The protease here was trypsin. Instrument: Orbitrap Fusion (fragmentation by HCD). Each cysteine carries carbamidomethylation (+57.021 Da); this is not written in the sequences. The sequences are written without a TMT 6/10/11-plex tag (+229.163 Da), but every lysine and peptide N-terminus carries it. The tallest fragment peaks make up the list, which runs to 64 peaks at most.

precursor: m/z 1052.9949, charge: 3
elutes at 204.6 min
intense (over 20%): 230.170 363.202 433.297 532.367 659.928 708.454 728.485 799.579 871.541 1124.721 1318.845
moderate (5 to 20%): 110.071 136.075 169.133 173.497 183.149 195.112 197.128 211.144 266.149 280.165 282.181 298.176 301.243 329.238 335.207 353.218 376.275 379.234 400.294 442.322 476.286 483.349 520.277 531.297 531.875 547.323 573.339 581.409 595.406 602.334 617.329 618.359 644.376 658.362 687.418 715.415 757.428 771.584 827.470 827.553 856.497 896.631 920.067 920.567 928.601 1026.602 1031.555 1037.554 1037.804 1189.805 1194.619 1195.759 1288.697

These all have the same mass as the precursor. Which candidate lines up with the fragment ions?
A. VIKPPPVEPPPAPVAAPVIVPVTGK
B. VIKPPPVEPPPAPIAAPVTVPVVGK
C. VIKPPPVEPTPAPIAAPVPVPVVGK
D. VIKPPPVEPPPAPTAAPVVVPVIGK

B, i.e. VIKPPPVEPPPAPIAAPVTVPVVGK. A count of matched b and y ions gives 14 for A, 20 for B, 17 for C and 14 for D.

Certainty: 0.99
Peak annotations: PV-CO internal 169.133, PI-CO internal 183.149, PP internal 195.112, PV internal 197.128, PI internal 211.144, tag ion 230.170, PPA internal 266.149, PVT-H2O internal 280.165, API internal 282.181, PVT internal 298.176, a1 301.243, b1 329.238, APIA internal 353.218, PPPA internal 363.202, y1 376.275, PAPI internal 379.234, b3^2+ 400.294, y2 433.297, b2 442.322, PPAPI internal 476.286, PPPVE internal 520.277, y3 532.367, PPAPIA internal 547.323, PPPAPI internal 573.339, b7^2+ 595.406, PPPVEP internal 617.329, b8^2+ 659.928, b9^2+ 708.454, y5 728.485, a3 771.584, b3 799.579, y6 827.553, y16^2+ 871.541, b4 896.631, y17^2+ 920.067, y17^2+ iso1 920.567, y7 928.601, y9 1124.721, b7 1189.805, y10 1195.759, b8 1318.845
Probable second peptide in the scan: VSDAISTQYPVVDHEFDAVVVGAGGAGLR/3 at m/z 1053.55, with b3 531.297, b4 602.334, y8 658.362, b5 715.415, y9 757.428, y10 856.497, y12 1026.602, b8 1031.555, b9 1194.619, y14 1288.697